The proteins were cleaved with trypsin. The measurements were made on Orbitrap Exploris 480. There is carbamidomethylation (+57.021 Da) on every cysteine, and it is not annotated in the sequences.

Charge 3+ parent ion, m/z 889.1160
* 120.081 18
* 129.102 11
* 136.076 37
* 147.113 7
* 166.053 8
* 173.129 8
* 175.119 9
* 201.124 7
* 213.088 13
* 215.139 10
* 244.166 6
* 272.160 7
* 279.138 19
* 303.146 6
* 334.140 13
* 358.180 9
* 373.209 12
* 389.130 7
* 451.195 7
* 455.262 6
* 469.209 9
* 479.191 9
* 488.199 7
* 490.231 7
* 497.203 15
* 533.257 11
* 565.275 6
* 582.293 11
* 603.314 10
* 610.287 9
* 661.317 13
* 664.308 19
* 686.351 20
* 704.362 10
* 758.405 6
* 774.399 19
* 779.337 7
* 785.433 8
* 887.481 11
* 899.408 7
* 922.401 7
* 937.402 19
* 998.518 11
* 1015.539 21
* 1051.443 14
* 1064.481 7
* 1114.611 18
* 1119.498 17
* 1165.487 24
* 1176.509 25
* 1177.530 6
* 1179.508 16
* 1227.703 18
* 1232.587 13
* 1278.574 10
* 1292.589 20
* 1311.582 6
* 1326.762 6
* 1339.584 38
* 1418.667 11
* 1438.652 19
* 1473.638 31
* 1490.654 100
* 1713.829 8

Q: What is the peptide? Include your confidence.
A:
1) ISDKPDENYNYVLVQLLQEQEK, high

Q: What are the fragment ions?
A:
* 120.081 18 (none)
* 129.102 11 (y1-H2O+)
* 136.076 37 (immonium Y)
* 147.113 7 (y1+)
* 166.053 8 (none)
* 173.129 8 (a2+)
* 175.119 9 (none)
* 201.124 7 (b2+)
* 213.088 13 (none)
* 215.139 10 (none)
* 244.166 6 (none)
* 272.160 7 (none)
* 279.138 19 (none)
* 303.146 6 (none)
* 334.140 13 (none)
* 358.180 9 (none)
* 373.209 12 (none)
* 389.130 7 (none)
* 451.195 7 (none)
* 455.262 6 (none)
* 469.209 9 (none)
* 479.191 9 (none)
* 488.199 7 (none)
* 490.231 7 (none)
* 497.203 15 (none)
* 533.257 11 (y4+)
* 565.275 6 (none)
* 582.293 11 (none)
* 603.314 10 (none)
* 610.287 9 (none)
* 661.317 13 (y5+)
* 664.308 19 (none)
* 686.351 20 (none)
* 704.362 10 (none)
* 758.405 6 (none)
* 774.399 19 (y6+)
* 779.337 7 (none)
* 785.433 8 (none)
* 887.481 11 (y7+)
* 899.408 7 (b8+)
* 922.401 7 (none)
* 937.402 19 (none)
* 998.518 11 (y8-NH3+)
* 1015.539 21 (y8+)
* 1051.443 14 (none)
* 1064.481 7 (none)
* 1114.611 18 (y9+)
* 1119.498 17 (none)
* 1165.487 24 (none)
* 1176.509 25 (b10+)
* 1177.530 6 (none)
* 1179.508 16 (none)
* 1227.703 18 (y10+)
* 1232.587 13 (none)
* 1278.574 10 (none)
* 1292.589 20 (none)
* 1311.582 6 (a11+)
* 1326.762 6 (y11+)
* 1339.584 38 (b11+)
* 1418.667 11 (none)
* 1438.652 19 (b12+)
* 1473.638 31 (none)
* 1490.654 100 (none)
* 1713.829 8 (none)

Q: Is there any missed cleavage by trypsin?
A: Missed sites: 0.

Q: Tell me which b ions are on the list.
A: b2, b8, b10, b11 and b12.